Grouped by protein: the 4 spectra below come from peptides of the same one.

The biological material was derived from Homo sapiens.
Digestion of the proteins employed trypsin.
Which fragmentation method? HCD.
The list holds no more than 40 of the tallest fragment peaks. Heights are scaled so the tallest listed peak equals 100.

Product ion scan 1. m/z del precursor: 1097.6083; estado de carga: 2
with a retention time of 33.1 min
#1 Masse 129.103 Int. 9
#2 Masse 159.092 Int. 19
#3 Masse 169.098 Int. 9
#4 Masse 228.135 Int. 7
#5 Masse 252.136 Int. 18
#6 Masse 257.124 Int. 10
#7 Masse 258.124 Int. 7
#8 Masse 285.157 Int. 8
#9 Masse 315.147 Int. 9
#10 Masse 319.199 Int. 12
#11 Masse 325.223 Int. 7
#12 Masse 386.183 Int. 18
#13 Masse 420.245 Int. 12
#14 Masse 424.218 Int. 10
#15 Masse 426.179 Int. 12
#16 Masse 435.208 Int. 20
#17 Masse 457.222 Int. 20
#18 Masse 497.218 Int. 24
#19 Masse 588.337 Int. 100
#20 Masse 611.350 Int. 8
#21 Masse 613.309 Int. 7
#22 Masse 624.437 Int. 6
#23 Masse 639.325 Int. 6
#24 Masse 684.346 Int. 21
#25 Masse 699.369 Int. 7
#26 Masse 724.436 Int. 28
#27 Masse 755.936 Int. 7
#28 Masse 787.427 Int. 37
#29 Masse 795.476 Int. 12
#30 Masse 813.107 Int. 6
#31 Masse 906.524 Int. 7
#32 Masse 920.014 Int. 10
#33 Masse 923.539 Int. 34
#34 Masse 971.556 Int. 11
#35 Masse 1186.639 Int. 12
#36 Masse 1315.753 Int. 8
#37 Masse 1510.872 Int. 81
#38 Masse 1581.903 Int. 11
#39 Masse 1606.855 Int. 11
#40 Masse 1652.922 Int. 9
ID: VQGAWAAPVKSQAIAQPATTAK
Confidence in the match: almost certain, 99%
What each peak is:
129.103	y1-H2O
159.092	imm(W)
169.098	internal-AP
228.135	b2
257.124	internal-QGA
258.124	internal-AW
285.157	b3
315.147	internal-GAW
319.199	y3
325.223	internal-PVK
386.183	internal-GAWA
420.245	y4
588.337	y6
611.350	internal-PVKSQA
613.309	b6
684.346	b7
699.369	y7-NH3
755.936	y15^2
787.427	y8
920.014	y18^2
971.556	y10
1186.639	y12
1510.872	y15
1581.903	y16
1606.855	b16
1652.922	y17

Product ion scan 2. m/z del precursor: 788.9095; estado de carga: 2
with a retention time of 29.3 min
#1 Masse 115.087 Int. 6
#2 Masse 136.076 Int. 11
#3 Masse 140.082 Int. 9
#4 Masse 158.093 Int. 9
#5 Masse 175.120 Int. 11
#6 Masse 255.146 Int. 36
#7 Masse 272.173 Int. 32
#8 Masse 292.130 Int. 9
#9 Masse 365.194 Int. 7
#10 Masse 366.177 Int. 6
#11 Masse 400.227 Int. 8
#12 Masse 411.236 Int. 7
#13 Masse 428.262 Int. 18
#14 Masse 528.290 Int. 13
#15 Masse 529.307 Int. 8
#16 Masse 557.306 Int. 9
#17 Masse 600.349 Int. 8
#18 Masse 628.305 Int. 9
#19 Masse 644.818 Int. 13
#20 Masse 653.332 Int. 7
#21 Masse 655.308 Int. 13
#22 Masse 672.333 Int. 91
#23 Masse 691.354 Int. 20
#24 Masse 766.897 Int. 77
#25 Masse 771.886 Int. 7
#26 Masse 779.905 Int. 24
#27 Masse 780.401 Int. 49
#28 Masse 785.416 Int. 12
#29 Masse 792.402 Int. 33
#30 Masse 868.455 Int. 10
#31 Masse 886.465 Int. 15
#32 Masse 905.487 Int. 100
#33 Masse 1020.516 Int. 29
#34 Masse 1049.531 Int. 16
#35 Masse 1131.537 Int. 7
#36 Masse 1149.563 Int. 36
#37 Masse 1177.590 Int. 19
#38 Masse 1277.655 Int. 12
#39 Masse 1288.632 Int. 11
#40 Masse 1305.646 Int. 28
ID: TGIREDITYQQPR
Confidence in the match: almost certain, 99%
What each peak is:
136.076	imm(Y)
158.093	y1-NH3
175.120	y1
255.146	y2-NH3
272.173	y2
292.130	internal-YQ
400.227	y3
411.236	b4-NH3
428.262	b4
528.290	y4
529.307	a5
557.306	b5
644.818	b11-NH3^2
653.332	b11^2
655.308	b6-NH3
672.333	b6
691.354	y5
779.905	p-H2O^2
780.401	p-NH3^2
785.416	b7
792.402	y6
868.455	b8-H2O
886.465	b8
905.487	y7
1020.516	y8
1049.531	b9
1131.537	y9-H2O
1149.563	y9
1177.590	b10
1277.655	a11
1288.632	b11-NH3
1305.646	b11

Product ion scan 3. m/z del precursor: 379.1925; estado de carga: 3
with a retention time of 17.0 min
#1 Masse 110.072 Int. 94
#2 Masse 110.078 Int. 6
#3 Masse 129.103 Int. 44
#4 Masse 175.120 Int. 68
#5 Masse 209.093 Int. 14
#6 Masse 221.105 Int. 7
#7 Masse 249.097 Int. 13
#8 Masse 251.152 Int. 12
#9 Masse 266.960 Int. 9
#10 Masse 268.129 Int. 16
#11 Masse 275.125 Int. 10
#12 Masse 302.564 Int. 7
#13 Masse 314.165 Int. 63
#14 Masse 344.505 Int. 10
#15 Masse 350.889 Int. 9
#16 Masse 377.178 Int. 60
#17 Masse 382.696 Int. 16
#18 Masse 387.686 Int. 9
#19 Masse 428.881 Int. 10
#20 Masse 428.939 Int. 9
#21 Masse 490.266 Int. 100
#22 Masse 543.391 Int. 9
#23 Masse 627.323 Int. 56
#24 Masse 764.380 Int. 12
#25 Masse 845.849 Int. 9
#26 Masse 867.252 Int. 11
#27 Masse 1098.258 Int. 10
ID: NKEHHLSDR
Confidence in the match: almost certain, 99%
What each peak is:
110.072	imm(H)
175.120	y1
251.152	internal-HL
275.125	internal-HH
314.165	y5^2
377.178	y3
382.696	y6^2
490.266	y4
627.323	y5
764.380	y6

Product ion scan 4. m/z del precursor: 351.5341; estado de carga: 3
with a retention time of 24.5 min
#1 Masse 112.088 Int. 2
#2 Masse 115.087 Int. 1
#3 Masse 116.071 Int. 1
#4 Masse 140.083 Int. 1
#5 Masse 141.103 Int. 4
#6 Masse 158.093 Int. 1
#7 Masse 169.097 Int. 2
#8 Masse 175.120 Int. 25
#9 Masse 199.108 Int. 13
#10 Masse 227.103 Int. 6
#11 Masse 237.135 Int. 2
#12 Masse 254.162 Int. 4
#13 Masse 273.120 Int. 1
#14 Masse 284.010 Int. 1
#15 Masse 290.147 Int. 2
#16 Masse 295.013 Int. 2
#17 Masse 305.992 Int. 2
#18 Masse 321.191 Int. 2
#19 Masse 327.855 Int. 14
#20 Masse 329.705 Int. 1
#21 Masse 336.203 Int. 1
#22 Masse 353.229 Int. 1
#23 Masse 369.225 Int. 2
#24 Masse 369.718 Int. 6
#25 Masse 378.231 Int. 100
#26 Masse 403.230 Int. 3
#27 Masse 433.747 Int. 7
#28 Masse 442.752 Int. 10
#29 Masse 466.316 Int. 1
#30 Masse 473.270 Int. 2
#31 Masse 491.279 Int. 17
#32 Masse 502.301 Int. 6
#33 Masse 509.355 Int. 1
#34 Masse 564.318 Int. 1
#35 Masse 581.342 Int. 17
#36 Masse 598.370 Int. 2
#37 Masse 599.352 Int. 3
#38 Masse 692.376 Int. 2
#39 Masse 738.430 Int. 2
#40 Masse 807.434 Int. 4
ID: APEPRVIDR
Confidence in the match: almost certain, 99%
What each peak is:
112.088	imm(R-NH3)
141.103	a2
158.093	y1-NH3
169.097	b2
175.120	y1
199.108	internal-PE-CO
227.103	internal-PE
254.162	internal-PR
273.120	y2-NH3
290.147	y2
321.191	y5-NH3^2
327.855	y8^3
329.705	y5^2
353.229	internal-PRV
369.225	y6-H2O^2
369.718	y6-NH3^2
378.231	y6^2
403.230	y3
433.747	y7-H2O^2
442.752	y7^2
466.316	internal-PRVI
491.279	y8^2
502.301	y4
581.342	internal-PRVID
738.430	y6-NH3

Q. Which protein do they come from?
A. Alpha-ketoglutarate-dependent dioxygenase alkB homolog 3 (ALKBH3, Q96Q83).

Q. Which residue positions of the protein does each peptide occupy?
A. VQGAWAAPVKSQAIAQPATTAK (10-31), NKEHHLSDR (44-52), APEPRVIDR (66-74), TGIREDITYQQPR (119-131).

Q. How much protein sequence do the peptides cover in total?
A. Coverage = 53/286 residues = 19%.